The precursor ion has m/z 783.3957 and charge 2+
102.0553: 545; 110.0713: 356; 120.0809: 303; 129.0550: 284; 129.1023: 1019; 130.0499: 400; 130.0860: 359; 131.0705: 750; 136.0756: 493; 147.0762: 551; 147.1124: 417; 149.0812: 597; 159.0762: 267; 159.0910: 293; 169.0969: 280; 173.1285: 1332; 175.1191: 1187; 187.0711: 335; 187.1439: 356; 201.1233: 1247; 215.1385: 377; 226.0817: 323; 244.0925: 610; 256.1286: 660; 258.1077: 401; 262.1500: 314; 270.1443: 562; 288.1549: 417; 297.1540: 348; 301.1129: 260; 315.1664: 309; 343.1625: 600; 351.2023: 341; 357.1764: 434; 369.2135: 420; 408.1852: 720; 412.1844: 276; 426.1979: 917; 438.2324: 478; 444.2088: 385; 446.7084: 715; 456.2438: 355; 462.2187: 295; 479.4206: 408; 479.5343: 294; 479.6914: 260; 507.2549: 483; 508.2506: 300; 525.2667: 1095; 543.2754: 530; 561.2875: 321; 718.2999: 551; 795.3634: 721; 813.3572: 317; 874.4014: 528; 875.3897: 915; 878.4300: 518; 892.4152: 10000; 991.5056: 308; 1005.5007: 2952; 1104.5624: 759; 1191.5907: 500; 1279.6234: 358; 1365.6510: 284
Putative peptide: SLSSSVLPPSYASDR
Probability: 0.99
Chemical formula: C67H108N18O25
Bonds covered: 8 of 14
Source protein: RNA demethylase ALKBH5 (ALKBH5, Q6P6C2)
Protein positions: 296-310
Identified fragments:
136.0756 → Imm-Y
159.0762 → int(AS)
173.1285 → a2
175.1191 → y1
201.1233 → b2
270.1443 → b3-H2O
288.1549 → b3
357.1764 → b4-H2O
444.2088 → b5-H2O
446.7084 → y8++
462.2187 → b5
543.2754 → b6-H2O
561.2875 → b6
795.3634 → y7
874.4014 → y8-H2O
875.3897 → y8-NH3
892.4152 → y8
1005.5007 → y9
1104.5624 → y10
1191.5907 → y11
1365.6510 → y13

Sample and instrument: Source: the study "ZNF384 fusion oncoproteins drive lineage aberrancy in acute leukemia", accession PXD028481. Material from Homo sapiens was analysed. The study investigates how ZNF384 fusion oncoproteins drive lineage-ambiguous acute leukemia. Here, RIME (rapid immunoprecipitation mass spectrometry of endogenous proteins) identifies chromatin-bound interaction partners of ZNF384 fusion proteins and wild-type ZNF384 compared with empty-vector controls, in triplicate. Sample details: extract: RIME chromatin immunoprecipitation. Digestion was done with trypsin. The peptide ions were fragmented by HCD; the mass spectrometer was Q Exactive.